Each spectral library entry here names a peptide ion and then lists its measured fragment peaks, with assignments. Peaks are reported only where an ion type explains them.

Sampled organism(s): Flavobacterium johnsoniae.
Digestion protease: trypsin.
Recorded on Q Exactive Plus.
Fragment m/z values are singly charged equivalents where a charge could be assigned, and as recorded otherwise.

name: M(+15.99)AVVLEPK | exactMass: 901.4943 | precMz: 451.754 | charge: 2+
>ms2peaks
> 755.47 46 y7+
> 684.43 154 y6+
> 595.34 96 b6-CH4SO+
> 585.36 173 y5+
> 567.35 39 y5-H2O+
> 486.29 119 y4+
> 355.20 166 y3-H2O+
> 342.20 31 internal VLE
> 318.15 203 b3+
> 254.15 93 b3-CH4SO+
> 244.16 999 y2+
> 226.15 188 y2-H2O+
> 219.08 315 b2+
> 199.14 32 internal VV
> 191.08 369 a2+
> 155.08 54 b2-CH4SO+
> 147.11 161 y1+
> 130.09 66 y1-NH3+
> 129.10 243 y1-H2O+
> 86.10 147 Imm-L/I
> 84.08 237 Imm-K-NH3
> 72.08 335 Imm-V
> 70.07 194 Imm-P
Match confidence: 0.99

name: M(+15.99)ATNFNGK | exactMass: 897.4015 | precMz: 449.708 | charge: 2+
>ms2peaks
> 751.37 114 y7+
> 680.33 391 y6+
> 579.29 198 y5+
> 465.25 119 y4+
> 318.18 244 y3+
> 301.15 124 y3-NH3+
> 219.08 264 b2+
> 204.13 215 y2+
> 191.08 547 a2+
> 155.08 153 b2-CH4SO+
> 147.11 294 y1+
> 130.09 188 y1-NH3+
> 129.10 999 y1-H2O+
> 84.08 540 Imm-K-NH3
> 74.06 760 Imm-T
Match confidence: 0.99